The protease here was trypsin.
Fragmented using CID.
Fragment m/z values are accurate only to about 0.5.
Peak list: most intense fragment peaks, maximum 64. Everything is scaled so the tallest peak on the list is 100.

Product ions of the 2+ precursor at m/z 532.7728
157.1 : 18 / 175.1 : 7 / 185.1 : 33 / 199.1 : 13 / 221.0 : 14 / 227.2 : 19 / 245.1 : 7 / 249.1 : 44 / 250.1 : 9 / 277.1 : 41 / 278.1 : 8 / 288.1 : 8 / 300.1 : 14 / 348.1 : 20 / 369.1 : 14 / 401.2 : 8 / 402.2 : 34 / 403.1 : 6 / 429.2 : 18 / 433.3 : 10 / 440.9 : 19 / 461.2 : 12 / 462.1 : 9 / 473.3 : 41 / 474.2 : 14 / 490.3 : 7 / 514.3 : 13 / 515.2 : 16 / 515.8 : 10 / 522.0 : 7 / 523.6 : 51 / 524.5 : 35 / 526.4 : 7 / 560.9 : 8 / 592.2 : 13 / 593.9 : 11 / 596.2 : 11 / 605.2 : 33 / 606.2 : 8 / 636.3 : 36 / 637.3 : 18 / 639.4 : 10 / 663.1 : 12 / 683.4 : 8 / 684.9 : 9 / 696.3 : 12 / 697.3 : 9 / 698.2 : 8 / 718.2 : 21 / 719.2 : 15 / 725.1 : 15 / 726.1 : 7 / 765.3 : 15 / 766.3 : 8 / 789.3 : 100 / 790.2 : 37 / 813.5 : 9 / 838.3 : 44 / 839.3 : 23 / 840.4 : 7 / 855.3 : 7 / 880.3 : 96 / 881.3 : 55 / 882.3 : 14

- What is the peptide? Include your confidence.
  1) AIDEYANLR 99%

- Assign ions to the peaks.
  a2 or y1-H2O: 157.1
y1: 175.1
b2: 185.1
y2: 288.1
b3: 300.1
a4: 401.2
y3: 402.2
y3+i: 403.1
b4: 429.2
y7²⁺: 440.9
y4: 473.3
y4+i: 474.2
p-H2O²⁺: 523.6
b5: 592.2
y5: 636.3
y5+i: 637.3
b6: 663.1
y6: 765.3
y6+i: 766.3
y7: 880.3
y7+i: 881.3

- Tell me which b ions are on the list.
  b2, b3, b4, b5 and b6.